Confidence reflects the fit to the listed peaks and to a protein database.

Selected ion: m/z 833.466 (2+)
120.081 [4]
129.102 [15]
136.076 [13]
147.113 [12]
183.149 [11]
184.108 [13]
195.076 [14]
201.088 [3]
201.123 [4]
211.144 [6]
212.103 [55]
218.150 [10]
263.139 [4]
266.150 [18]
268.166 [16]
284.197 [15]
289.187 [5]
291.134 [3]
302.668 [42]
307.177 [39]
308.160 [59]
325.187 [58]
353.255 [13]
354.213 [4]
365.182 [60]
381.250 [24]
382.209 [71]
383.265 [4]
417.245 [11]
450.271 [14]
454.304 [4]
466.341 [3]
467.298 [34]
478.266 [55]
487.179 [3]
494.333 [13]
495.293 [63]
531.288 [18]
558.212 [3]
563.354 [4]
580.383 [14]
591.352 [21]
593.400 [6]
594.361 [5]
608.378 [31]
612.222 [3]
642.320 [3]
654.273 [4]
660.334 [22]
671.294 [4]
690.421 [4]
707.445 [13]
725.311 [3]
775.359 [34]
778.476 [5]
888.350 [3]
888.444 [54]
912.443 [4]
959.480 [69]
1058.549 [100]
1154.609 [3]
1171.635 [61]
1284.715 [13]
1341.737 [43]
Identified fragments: 147.113 y1 +K, 218.150 y2 +A, 289.187 y3 +A, 417.245 y4 +Q, 531.288 y5 +N, 660.334 y6 +E, 775.359 y7 +D, 888.444 y8 +L, 959.480 y9 +A, 1058.549 y10 +V, 1171.635 y11 +I, 1284.715 y12 +L, 1341.737 y13 +G, 212.103 b2 +NP, 325.187 b3 +L, 382.209 b4 +G, 495.293 b5 +L, 608.378 b6 +I, 707.445 b7 +V, 778.476 b8 +A, 129.102 y1-H2O, 201.123 y2-NH3, 642.320 y6-H2O, 1154.609 y11-NH3, 195.076 b2-NH3, 307.177 b3-H2O, 308.160 b3-NH3, 365.182 b4-NH3, 478.266 b5-NH3, 591.352 b6-NH3, 690.421 b7-NH3, 184.108 a2, 354.213 a4, 467.298 a5, 580.383 a6, 183.149 internal-PL-CO, 211.144 internal-PL, 268.166 internal-PLG, 284.197 internal-LGL, 381.250 internal-PLGL, 383.265 internal-GLIV, 487.179 internal-DENQ, 494.333 internal-PLGLI, 593.400 internal-PLGLIV
Assignment: NPLGLIVALDENQAAK (firm)
Modifications: none
Theoretical neutral mass: 1664.9097 Da
Intensity explained: 88%

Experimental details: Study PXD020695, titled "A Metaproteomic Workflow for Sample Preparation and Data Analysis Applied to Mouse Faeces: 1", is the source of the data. Sample conditions: organism: mouse gut metagenome; material: faeces. Digestion: trypsin. The measurements used Q Exactive HF as the mass spectrometer and HCD for fragmentation.